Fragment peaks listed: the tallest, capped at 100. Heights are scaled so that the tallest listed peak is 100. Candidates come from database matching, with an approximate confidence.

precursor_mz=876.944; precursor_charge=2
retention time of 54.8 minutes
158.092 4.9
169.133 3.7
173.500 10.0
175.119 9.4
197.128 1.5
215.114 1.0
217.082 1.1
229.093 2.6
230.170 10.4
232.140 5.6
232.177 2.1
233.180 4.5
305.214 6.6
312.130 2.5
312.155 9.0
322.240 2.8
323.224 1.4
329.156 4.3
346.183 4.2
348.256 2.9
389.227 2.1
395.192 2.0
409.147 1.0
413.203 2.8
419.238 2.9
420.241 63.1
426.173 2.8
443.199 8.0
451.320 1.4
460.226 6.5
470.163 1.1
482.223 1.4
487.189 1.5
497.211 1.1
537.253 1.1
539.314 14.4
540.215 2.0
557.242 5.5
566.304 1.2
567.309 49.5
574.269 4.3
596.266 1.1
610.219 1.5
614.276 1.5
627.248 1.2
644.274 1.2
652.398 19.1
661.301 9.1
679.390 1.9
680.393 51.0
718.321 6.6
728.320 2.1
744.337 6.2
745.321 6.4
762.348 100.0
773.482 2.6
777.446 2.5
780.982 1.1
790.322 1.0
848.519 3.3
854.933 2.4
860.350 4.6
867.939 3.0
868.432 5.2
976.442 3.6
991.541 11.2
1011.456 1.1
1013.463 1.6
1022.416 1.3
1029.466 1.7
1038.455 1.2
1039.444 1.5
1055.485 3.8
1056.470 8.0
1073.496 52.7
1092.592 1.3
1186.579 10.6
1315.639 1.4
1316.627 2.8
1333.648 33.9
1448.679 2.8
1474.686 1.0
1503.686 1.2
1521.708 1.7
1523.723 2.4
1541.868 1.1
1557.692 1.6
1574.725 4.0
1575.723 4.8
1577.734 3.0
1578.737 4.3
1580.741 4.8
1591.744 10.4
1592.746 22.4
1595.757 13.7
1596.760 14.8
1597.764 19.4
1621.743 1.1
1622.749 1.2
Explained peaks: {"175.12": "y1+ +R", "232.14": "y2+ +G", "346.18": "y3+ +N", "460.23": "y4+ +N", "574.27": "y5+ +N", "661.30": "y6+ +S", "762.35": "y7+ +T", "976.44": "y9+ +VD", "1073.50": "y10+ +P", "537.25": "y10++", "1186.58": "y11+ +L", "1333.65": "y12+ +F", "420.24": "b1+ +(tmtpro)-D", "567.31": "b2+ +F", "680.39": "b3+ +L", "777.45": "b4+ +P", "991.54": "b6+ +VD", "1092.59": "b7+ +T", "158.09": "y1-NH3+", "215.11": "y2-NH3+", "329.16": "y3-NH3+", "443.20": "y4-NH3+", "557.24": "y5-NH3+", "644.27": "y6-NH3+", "744.34": "y7-H2O+", "745.32": "y7-NH3+", "860.35": "y8-NH3+", "1055.49": "y10-H2O+", "1056.47": "y10-NH3+", "1315.64": "y12-H2O+", "1316.63": "y12-NH3+", "539.31": "a2+", "652.40": "a3+", "867.94": "p-H2O++", "868.43": "p-NH3++", "169.13": "internal-PV-CO", "197.13": "internal-PV", "217.08": "internal-DT", "229.09": "internal-NN", "312.16": "internal-PVD", "413.20": "internal-PVDT", "614.28": "internal-PVDTSN", "305.21": "cleaved tag"}
Best hit: (tmtpro)-DFLPVDTSNNNGR
Confidence: firm
Lower-ranked matches: none found
Mods: a TMTpro tag on the N-terminus
Calculated mass: 1751.8763 Da
Explained intensity: 73%
Bonds covered: 11 of 12
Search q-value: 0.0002
Protein's organism: Rattus norvegicus
Observed mass: 1751.873 Da

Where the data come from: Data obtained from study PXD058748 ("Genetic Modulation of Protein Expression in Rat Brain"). The specimen is from Rattus norvegicus. Conditions of this sample: material: whole brain. The protein sample was treated with trypsin for digestion. Acquisition: HCD on Orbitrap Fusion.